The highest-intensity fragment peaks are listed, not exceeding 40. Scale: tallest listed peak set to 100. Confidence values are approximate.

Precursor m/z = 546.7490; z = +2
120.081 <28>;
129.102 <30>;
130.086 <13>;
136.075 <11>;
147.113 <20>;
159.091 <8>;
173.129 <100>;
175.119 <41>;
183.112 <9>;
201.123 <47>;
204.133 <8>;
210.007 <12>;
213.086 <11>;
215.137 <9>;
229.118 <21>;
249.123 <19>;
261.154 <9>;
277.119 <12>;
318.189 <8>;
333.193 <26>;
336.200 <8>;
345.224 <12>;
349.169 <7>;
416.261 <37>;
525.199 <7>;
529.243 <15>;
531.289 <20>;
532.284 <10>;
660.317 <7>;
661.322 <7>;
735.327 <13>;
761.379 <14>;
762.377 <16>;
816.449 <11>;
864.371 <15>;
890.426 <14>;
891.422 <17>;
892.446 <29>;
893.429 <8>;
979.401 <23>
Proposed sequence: IDEGETDWK [99%]
Modified residues: none
Elemental formula: C47H69N11O19
Calculated monoisotopic mass: 1091.4771 Da
Mass error: +5.8 ppm
Intensity explained: 30%
Fragment assignments: y1-H2O (129.102), y1-NH3 (130.086), y1 (147.113), imm(W) (159.091), a2 (201.123), b2 (229.118), y2 (333.193), y6 (735.327), y7 (864.371), y8 (979.401)

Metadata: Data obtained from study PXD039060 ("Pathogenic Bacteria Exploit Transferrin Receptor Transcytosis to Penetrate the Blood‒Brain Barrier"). organism=Homo sapiens. Bacteria cross-linked to magnetic beads infected HBMECs (4 h); cells lysed by needle, bacteria-containing vesicles isolated magnetically, boiled in SDS buffer, SDS-PAGE; LC-MS/MS on Q Exactive HF, Proteome Discoverer. Conditions of this sample: strain: HBMEC (human brain microvascular endothelial cells). The enzyme used for digestion was trypsin. Measured on Q Exactive HF (HCD).